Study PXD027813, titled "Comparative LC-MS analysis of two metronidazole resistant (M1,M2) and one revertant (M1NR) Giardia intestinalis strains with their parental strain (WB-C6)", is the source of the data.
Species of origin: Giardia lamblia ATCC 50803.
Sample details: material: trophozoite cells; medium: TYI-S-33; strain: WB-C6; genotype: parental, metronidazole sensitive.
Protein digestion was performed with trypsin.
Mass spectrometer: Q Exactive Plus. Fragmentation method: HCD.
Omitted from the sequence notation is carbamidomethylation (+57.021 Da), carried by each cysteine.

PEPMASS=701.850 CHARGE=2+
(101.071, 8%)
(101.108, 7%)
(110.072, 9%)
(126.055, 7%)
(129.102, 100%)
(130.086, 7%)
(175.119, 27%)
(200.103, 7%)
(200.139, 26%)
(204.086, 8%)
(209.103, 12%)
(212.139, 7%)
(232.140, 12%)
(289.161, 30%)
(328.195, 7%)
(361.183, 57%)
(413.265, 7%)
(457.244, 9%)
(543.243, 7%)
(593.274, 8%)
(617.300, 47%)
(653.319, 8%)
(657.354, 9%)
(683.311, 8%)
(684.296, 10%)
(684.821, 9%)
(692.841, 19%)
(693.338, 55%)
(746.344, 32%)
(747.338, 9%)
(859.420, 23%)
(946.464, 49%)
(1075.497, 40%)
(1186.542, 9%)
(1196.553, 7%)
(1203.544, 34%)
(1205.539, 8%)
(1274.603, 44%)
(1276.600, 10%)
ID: KAQESLEAQENR (high)
Modifications: none
Chemical formula: C56H95N19O23
Share of listed intensity explained: 62%
Backbone bonds with an ion: 9 of 11
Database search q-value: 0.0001
From protein: Uncharacterized protein (GL50803_0016234, A8BRI2)
Protein positions: 87-98
Taxon: Giardia intestinalis
Neutral mass: 1401.685 Da
Peak annotations: 175.119: y1; 289.161: y2; 617.300: y5; 746.344: y6; 859.420: y7; 946.464: y8; 1075.497: y9; 1203.544: y10; 1274.603: y11; 200.139: b2; 328.195: b3; 457.244: b4; 657.354: b6; 1186.542: y10-NH3; 593.274: y10-H2O²⁺; 101.108: a1; 692.841: prec-H2O²⁺; 693.338: prec-NH3²⁺; 200.103: int(AQ); 101.071: Imm-Q